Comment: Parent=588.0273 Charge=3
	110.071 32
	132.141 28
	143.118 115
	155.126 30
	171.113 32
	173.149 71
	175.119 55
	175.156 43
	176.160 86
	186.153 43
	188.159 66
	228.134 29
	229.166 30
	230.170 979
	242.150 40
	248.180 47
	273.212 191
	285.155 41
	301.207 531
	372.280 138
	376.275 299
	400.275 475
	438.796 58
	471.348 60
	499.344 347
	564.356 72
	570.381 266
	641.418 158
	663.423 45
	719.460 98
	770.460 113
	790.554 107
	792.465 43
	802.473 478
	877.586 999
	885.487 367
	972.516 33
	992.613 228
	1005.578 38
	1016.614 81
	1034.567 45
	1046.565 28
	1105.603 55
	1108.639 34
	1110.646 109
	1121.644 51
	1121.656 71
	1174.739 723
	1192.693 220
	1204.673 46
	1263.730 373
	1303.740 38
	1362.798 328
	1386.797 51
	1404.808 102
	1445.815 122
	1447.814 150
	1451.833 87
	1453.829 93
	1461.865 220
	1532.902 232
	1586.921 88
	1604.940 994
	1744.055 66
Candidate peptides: unassigned
Neutral mass: 1761.060 Da

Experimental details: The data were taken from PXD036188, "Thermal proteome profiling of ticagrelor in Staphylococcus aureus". The sample was prepared from Staphylococcus aureus. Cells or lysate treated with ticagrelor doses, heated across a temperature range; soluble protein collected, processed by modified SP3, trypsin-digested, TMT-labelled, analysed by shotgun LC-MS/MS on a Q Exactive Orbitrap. Digestion enzyme: trypsin. The peptides were measured on Q Exactive.